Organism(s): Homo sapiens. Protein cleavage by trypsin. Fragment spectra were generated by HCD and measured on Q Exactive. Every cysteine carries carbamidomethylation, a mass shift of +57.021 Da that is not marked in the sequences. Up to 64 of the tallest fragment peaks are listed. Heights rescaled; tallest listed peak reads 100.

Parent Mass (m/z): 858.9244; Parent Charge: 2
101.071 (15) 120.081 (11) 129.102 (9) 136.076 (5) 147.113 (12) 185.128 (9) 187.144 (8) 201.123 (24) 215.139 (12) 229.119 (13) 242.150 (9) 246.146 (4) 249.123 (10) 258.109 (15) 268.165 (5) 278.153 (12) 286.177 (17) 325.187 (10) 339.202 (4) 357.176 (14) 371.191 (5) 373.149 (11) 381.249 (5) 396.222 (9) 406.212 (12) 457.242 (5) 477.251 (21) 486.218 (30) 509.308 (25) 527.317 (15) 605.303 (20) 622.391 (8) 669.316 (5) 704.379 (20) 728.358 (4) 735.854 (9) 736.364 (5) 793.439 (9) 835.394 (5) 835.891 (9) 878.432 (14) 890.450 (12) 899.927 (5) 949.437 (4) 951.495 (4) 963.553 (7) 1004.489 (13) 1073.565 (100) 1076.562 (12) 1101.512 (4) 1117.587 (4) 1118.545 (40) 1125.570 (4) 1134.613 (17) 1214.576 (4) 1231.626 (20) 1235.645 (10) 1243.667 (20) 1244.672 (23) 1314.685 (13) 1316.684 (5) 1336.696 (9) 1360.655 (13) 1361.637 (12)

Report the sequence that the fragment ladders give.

The precursor's neutral mass is 1715.834 Da, given m/z 858.9244 and charge 2+.

y series, C-terminal residue first, counted from water plus a proton (19.018):
y1 147.113: +128.095 = K
y2 278.153: +131.040 = M
y3 406.212: +128.059 = Q
y4 477.251: +71.039 = A
y5 605.303: +128.052 = Q
y6 704.379: +99.076 = V
y7 890.450: +186.071 = W
y8 1004.489: +114.039 = N
y9 1118.545: +114.056 = N
y10 1231.626: +113.081 = L/I
y11 1360.655: +129.029 = E
Interval from the last y ion to the full peptide (MH+): 356.19 = an unresolved gap

b-ion series, N-terminus onward, starting at 1.007 (a proton):
b2 229.119: +228.112 = perhaps D + L/I, or E + V, or M + P (order unknown)
b3 357.176: +128.057 = Q
b4 486.218: +129.042 = E

Putting the steps together: [228.112]QELNNWVQAQMK. This is not a full sequence. L stands for leucine or isoleucine, which have the same mass.

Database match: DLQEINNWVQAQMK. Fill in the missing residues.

Gap 228.112 -> DL (228.111)
The peptide's calculated mass is 1715.830 Da.

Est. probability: 0.99
Assignments: immonium Q 101.071 | y1-H2O 129.102 | y1 147.113 | a2 201.123 | b2 229.119 | y2 278.153 | b3 357.176 | int LQE 371.191 | y3 406.212 | y4 477.251 | b4 486.218 | y5 605.303 | y6 704.379 | y12-H2O++ 735.854 | y12-NH3++ 736.364 | y7 890.450 | y8 1004.489 | y9-NH3 1101.512 | y9 1118.545 | y10-NH3 1214.576 | y10 1231.626 | y11 1360.655